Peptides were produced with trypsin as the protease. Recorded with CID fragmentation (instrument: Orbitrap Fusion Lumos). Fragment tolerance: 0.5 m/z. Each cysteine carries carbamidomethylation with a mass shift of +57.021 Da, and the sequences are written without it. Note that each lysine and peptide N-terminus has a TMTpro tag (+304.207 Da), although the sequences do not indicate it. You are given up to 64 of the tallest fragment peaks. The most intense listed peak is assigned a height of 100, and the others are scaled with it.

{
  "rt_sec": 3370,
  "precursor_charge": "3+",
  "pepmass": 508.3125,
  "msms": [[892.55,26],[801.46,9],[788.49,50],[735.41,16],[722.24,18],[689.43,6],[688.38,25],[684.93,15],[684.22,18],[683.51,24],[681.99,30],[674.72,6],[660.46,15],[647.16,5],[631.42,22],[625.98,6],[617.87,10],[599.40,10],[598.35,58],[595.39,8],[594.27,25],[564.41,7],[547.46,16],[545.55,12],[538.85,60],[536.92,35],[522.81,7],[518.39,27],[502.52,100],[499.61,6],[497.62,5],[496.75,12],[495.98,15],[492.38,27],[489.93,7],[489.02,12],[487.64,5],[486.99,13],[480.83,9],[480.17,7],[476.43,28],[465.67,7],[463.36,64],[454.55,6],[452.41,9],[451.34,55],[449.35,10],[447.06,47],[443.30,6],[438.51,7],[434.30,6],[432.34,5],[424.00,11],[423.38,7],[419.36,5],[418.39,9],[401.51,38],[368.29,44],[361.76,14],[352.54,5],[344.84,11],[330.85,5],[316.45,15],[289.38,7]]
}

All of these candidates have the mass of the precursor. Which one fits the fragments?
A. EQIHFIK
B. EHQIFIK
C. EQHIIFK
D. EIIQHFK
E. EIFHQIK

EIIQHFK, listed as D. How many b and y ions match? 7 for A, 7 for B, 7 for C, 13 for D and 8 for E.

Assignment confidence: 99%
Explained peaks: {"y(3)(2+)": 368.29, "y(4)(2+)": 432.34, "y(1)": 451.34, "y(1) 13C": 452.41, "b(5)(2+)": 463.36, "y(5)(2+)": 489.02, "parent-H2O(3+)": 502.52, "b(6)(2+)": 536.92, "y(6)(2+)": 545.55, "b(2)": 547.46, "y(2)": 598.35, "y(2) 13C": 599.40, "b(3)": 660.46, "y(3)": 735.41, "b(4)": 788.49}